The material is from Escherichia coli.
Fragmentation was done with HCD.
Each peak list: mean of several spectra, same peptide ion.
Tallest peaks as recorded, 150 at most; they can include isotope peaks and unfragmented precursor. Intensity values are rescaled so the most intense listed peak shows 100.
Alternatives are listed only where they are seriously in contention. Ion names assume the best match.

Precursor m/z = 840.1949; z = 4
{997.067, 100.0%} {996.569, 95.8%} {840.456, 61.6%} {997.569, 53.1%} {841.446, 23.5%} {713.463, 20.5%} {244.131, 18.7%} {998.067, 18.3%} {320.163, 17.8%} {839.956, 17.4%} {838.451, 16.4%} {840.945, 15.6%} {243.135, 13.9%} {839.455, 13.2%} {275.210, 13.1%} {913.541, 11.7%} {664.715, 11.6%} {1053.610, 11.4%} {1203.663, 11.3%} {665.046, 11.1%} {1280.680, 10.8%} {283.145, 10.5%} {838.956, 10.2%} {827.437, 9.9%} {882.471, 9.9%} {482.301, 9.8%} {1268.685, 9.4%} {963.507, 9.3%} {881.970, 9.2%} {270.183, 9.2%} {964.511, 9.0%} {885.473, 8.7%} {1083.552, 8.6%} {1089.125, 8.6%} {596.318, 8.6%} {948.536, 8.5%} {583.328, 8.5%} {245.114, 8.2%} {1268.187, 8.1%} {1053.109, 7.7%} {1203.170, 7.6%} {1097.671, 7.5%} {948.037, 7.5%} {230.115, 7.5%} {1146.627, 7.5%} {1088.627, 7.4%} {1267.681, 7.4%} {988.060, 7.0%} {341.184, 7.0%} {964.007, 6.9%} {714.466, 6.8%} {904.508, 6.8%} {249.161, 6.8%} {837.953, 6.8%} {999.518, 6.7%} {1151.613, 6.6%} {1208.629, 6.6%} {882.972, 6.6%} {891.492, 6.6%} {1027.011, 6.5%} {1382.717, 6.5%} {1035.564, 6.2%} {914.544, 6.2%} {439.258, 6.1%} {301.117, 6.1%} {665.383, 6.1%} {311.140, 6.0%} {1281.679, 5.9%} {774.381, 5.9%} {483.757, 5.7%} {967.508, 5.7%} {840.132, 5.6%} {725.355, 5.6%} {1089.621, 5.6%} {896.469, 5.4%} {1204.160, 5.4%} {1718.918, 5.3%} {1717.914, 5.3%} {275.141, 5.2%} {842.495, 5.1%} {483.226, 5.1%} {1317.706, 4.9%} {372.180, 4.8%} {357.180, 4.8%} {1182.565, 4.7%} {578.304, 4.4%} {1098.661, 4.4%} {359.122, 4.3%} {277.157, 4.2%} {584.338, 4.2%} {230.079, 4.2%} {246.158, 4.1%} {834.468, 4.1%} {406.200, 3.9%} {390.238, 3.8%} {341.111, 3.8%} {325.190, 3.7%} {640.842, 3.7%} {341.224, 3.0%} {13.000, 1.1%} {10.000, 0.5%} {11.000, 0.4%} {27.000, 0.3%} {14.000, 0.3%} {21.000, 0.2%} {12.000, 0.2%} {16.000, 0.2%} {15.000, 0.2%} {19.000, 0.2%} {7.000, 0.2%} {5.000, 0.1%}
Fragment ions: 275.21 (y2), 390.24 (y3), 713.46 (y6), 842.50 (y7), 913.54 (y8), 1097.67 (y10), 834.47 (y15^2), 948.04 (y18^2), 996.57 (y19^2), 664.72 (y19^3), 1053.11 (y20^2), 1088.63 (y21^2), 1203.17 (y23^2), 1267.68 (y24^2), 320.16 (b3), 483.23 (b4), 596.32 (b5), 725.36 (b6), 988.06 (y19-NH3^2), 578.30 (b5-H2O), 230.08 (int ND), 243.14 (int LE), 244.13 (int DK), 249.16 (int YL-CO), 277.16 (int YL), 283.15 (int FY-CO), 301.12 (int NDA), 311.14 (int FY), 325.19 (int PGAV), 341.11 (int END-H2O), 359.12 (int END), 406.20 (int YLE), 439.26 (int PLLD), 665.05 (y19^3 M+1), 665.38 (y19^3 M+2), 714.47 (y6 M+1), 914.54 (y8 M+1), 948.54 (y18^2 M+1), 997.07 (y19^2 M+1), 997.57 (y19^2 M+2), 998.07 (y19^2 M+3), 1053.61 (y20^2 M+1), 1089.13 (y21^2 M+1), 1089.62 (y21^2 M+2), 1098.66 (y10 M+1), 1203.66 (y23^2 M+1), 1204.16 (y23^2 M+2), 1268.19 (y24^2 M+1), 1268.69 (y24^2 M+2)
Match: TAFYLEVENDALPGAVDRLADAIAEPLLDKK
Probability correct: 99%
Elemental formula: C151H241N37O49
Backbone bonds with an ion: 17 of 30
Protein: Protease 3 (ptrA, P05458)
Protein's organism: Escherichia coli